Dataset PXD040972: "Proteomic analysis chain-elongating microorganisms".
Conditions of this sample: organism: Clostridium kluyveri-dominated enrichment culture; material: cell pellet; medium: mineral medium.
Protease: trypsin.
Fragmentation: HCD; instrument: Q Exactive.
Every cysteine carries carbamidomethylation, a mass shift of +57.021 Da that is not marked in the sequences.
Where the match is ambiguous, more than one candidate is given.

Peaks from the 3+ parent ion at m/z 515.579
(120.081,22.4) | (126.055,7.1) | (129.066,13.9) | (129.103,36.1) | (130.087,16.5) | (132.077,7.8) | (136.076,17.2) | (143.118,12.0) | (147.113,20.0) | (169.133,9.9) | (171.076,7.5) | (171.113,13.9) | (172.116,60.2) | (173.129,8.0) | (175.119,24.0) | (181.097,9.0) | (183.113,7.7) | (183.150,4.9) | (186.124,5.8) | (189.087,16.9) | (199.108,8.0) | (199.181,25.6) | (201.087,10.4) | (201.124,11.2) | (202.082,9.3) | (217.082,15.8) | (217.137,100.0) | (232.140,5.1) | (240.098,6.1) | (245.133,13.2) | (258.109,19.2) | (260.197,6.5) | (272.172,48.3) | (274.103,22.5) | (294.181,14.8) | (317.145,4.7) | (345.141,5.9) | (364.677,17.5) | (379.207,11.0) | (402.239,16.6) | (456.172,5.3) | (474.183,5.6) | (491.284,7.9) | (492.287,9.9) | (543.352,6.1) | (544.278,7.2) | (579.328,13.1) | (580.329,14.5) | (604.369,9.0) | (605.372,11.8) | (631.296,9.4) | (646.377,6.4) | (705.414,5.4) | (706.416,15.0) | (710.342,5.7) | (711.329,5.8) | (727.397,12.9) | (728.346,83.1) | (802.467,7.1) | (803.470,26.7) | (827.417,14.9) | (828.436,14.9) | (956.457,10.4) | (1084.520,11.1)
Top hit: MLSEGGEIPDHFGR
Confidence in the match: 0.99
Modifications: none; Elemental formula: C66H101N19O22S; Calculated mass: 1543.7089 Da; Bond coverage: 7 of 13; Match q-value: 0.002; Precursor neutral mass: 1543.715 Da
Ion assignments:
(120.081,22.4) (imm F) | (126.055,7.1) (?) | (129.066,13.9) (?) | (129.103,36.1) (?) | (130.087,16.5) (?) | (132.077,7.8) (?) | (136.076,17.2) (?) | (143.118,12.0) (?) | (147.113,20.0) (?) | (169.133,9.9) (?) | (171.076,7.5) (?) | (171.113,13.9) (?) | (172.116,60.2) (?) | (173.129,8.0) (?) | (175.119,24.0) (y1) | (181.097,9.0) (?) | (183.113,7.7) (?) | (183.150,4.9) (?) | (186.124,5.8) (?) | (189.087,16.9) (?) | (199.108,8.0) (?) | (199.181,25.6) (?) | (201.087,10.4) (?) | (201.124,11.2) (?) | (202.082,9.3) (?) | (217.082,15.8) (?) | (217.137,100.0) (a2) | (232.140,5.1) (y2) | (240.098,6.1) (?) | (245.133,13.2) (b2) | (258.109,19.2) (?) | (260.197,6.5) (?) | (272.172,48.3) (?) | (274.103,22.5) (internal SEG) | (294.181,14.8) (?) | (317.145,4.7) (?) | (345.141,5.9) (?) | (364.677,17.5) (y6^2+) | (379.207,11.0) (y3) | (402.239,16.6) (?) | (456.172,5.3) (?) | (474.183,5.6) (?) | (491.284,7.9) (?) | (492.287,9.9) (?) | (543.352,6.1) (?) | (544.278,7.2) (?) | (579.328,13.1) (?) | (580.329,14.5) (?) | (604.369,9.0) (?) | (605.372,11.8) (?) | (631.296,9.4) (y5) | (646.377,6.4) (?) | (705.414,5.4) (?) | (706.416,15.0) (?) | (710.342,5.7) (y6-H2O) | (711.329,5.8) (y6-NH3) | (727.397,12.9) (?) | (728.346,83.1) (y6) | (802.467,7.1) (?) | (803.470,26.7) (?) | (827.417,14.9) (?) | (828.436,14.9) (?) | (956.457,10.4) (?) | (1084.520,11.1) (y10)